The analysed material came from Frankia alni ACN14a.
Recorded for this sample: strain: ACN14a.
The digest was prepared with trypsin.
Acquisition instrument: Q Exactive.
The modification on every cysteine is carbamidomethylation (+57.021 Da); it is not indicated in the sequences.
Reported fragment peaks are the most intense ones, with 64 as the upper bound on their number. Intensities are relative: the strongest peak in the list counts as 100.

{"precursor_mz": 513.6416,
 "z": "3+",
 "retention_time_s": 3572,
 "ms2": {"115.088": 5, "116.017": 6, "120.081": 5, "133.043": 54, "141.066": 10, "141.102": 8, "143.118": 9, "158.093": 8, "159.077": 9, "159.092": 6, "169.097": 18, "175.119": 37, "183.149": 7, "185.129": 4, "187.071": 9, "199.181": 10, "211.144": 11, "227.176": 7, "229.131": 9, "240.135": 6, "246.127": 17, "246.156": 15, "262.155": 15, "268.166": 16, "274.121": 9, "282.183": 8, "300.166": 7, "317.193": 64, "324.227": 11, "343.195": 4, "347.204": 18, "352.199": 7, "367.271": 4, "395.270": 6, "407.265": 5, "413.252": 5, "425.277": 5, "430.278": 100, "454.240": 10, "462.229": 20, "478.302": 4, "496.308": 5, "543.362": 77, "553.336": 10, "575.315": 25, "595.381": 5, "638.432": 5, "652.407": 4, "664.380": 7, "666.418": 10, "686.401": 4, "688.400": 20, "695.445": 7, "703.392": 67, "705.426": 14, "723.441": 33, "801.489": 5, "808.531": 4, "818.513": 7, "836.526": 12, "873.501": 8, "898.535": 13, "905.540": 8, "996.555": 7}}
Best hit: APLLTGLGLCLLAAR
Conf.: 0.99
PTMs: only the fixed ones
Chemical formula: C69H123N19O18S
Calculated monoisotopic mass: 1537.9014 Da
Precursor mass error: +1.0 ppm
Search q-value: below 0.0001
Protein: Citrate lyase beta subunit (citE, Q0REF5)
Protein's organism: Frankia alni
Residues the ladder does not order: A1-P2, T5-G6
Annotated peaks: {"Imm-C(cam)": 133.04, "internal-TG-H2O": 141.07, "a2": 141.10, "y1-NH3": 158.09, "internal-TG": 159.08, "b2": 169.10, "y1": 175.12, "internal-PL-CO": 183.15, "internal-LA": 185.13, "internal-LL-CO": 199.18, "internal-PL": 211.14, "internal-LL": 227.18, "y2-NH3": 229.13, "internal-LC-CO": 246.13, "y2": 246.16, "internal-LC": 274.12, "b3": 282.18, "y3-NH3": 300.17, "y3": 317.19, "internal-PLL": 324.23, "y6^2+": 352.20, "a4": 367.27, "b4": 395.27, "y4-NH3": 413.25, "internal-PLLT": 425.28, "y4": 430.28, "b5-H2O": 478.30, "y5": 543.36, "b6": 553.34, "internal-PLLTGL": 595.38, "b7": 666.42, "a8": 695.45, "y6": 703.39, "b8-H2O": 705.43, "b8": 723.44, "a9": 808.53, "b9-H2O": 818.51, "b9": 836.53, "y8": 873.50, "b10": 996.56}
Further peaks fit a co-eluting peptide: ADPAVWPLLLDATR, charge 3, m/z 513.28; its peaks: b2 187.07, y3 347.20, y4 462.23, y5 575.32, y6 688.40, y7 801.49, y8 898.54